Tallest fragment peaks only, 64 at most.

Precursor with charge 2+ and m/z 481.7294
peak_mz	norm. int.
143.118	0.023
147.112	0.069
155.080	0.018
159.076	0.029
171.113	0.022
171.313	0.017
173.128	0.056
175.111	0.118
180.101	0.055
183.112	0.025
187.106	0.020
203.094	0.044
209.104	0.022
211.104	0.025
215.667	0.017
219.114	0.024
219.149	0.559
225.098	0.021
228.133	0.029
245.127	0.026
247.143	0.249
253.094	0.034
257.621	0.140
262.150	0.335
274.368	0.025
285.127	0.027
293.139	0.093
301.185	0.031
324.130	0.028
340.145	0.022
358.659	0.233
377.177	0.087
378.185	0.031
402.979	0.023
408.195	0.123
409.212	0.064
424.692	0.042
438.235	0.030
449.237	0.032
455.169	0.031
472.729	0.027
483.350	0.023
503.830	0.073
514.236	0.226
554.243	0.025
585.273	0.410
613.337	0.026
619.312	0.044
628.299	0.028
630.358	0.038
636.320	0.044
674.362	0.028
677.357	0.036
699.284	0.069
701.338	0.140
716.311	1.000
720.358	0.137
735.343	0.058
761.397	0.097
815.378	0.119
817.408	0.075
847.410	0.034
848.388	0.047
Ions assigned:
ion	m/z
internal AH	209.104
a2	219.149
internal HD-CO	225.098
y2-NH3	245.127
b2	247.143
internal HD	253.094
y4^2	257.621
y2	262.150
y5^2	293.139
internal AHD	324.130
internal MAH	340.145
y6^2	358.659
y3	377.177
b3	378.185
y7^2	408.195
internal MAHD	455.169
y4	514.236
y5	585.273
y6-NH3	699.284
y6	716.311
y7	815.378
Suggested sequence: FVMAHDSR [0.99]
Calculated monoisotopic mass: 961.4440 Da | Mass error: +0.3 ppm | Share of listed intensity explained: 68% | Backbone bonds with an ion: 6 of 7 | Order not shown by the fragments: S7-R8

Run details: Origin (species): Arabidopsis thaliana. Recorded for this sample: strain: PSB-D cell culture; material: cell suspension culture cells. The sample was digested using trypsin. These spectra were measured on Q Exactive.